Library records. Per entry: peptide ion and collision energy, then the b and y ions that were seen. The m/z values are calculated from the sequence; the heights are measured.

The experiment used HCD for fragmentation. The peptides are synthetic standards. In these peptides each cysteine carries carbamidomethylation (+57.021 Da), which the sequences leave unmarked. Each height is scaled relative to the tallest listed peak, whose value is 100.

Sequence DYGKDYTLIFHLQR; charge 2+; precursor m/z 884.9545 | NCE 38
175.119,46.92 "y1"
279.098,35.79 "b2"
303.178,29.64 "y2"
336.119,9.88 "b3"
416.262,38.28 "y3"
464.214,30.86 "b4"
514.306,2.47 "y8^2+"
553.320,62.94 "y4"
579.241,37.04 "b5"
700.389,100.00 "y5"
742.304,6.17 "b6"
745.909,2.47 "y12^2+"
813.473,76.56 "y6"
843.352,2.47 "b7"
926.557,66.65 "y7"
956.436,3.70 "b8"
1027.605,76.56 "y8"
1190.668,72.85 "y9"
1305.695,80.22 "y10"
1433.790,3.70 "y11"
1490.811,9.88 "y12"

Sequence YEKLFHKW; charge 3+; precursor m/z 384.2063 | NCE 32
205.097,37.99 "y1"
235.629,13.00 "y3^2+"
293.113,13.00 "b2"
309.163,7.00 "y4^2+"
333.192,100.00 "y2"
365.705,6.00 "y5^2+"
429.753,28.00 "y6^2+"
470.251,77.98 "y3"
494.274,9.00 "y7^2+"
534.292,7.00 "b4"
617.319,41.99 "y4"
730.404,35.01 "y5"

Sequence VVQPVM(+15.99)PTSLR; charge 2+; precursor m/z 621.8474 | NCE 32
175.119,5.05 "y1"
199.144,30.30 "b2"
287.171,2.02 "y5^2+"
288.203,2.02 "y2"
327.203,18.18 "b3"
360.689,7.07 "y6^2+"
375.235,4.04 "y3"
410.223,3.03 "y7^2+"
458.750,35.35 "y8^2+"
476.283,2.02 "y4"
522.779,3.03 "y9^2+"
573.336,67.68 "y5"
720.371,19.19 "y6"
819.439,9.09 "y7"
916.492,100.00 "y8"
1044.551,13.13 "y9"

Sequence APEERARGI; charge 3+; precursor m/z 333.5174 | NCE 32
132.102,3.00 "y1"
169.097,2.00 "b2"
189.123,4.00 "y2"
286.685,13.00 "y5^2+"
345.224,4.00 "y3"
351.206,52.98 "y6^2+"
415.728,100.00 "y7^2+"
464.254,79.98 "y8^2+"
583.283,1.00 "b5"

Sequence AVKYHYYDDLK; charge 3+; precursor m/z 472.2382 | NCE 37
147.113,85.99 "y1"
171.113,15.00 "b2"
260.197,100.00 "y2"
299.208,1.00 "b3"
300.169,3.00 "b5^2+"
375.224,16.00 "y3"
462.271,8.00 "b4"
477.222,15.00 "y7^2+"
490.251,16.00 "y4"
520.745,2.00 "b8^2+"
558.753,4.00 "y8^2+"
578.259,2.00 "b9^2+"
599.330,15.00 "b5"
622.801,6.00 "y9^2+"
653.314,29.00 "y5"
762.393,4.00 "b6"
816.377,33.01 "y6"
953.436,15.00 "y7"
1116.500,7.00 "y8"
1155.510,2.00 "b9"

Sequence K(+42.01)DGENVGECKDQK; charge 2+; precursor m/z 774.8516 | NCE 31
147.113,11.00 "y1"
275.171,42.99 "y2"
286.140,52.00 "b2"
472.204,16.00 "b4"
586.247,11.00 "b5"
632.285,47.00 "y11^2+"
678.324,18.01 "y5"
685.315,13.00 "b6"
864.388,100.00 "y7"
963.456,18.99 "y8"
1263.563,18.99 "y11"
1274.532,18.99 "b11"

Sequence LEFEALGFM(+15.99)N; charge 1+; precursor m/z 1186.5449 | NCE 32
243.134,46.00 "b2"
280.096,100.00 "y2"
390.202,26.00 "b3"
427.165,30.00 "y3"
484.186,22.00 "y4"
519.245,22.00 "b4"
590.282,46.00 "b5"
597.270,47.00 "y5"
668.307,16.00 "y6"
703.366,12.00 "b6"
760.388,22.00 "b7"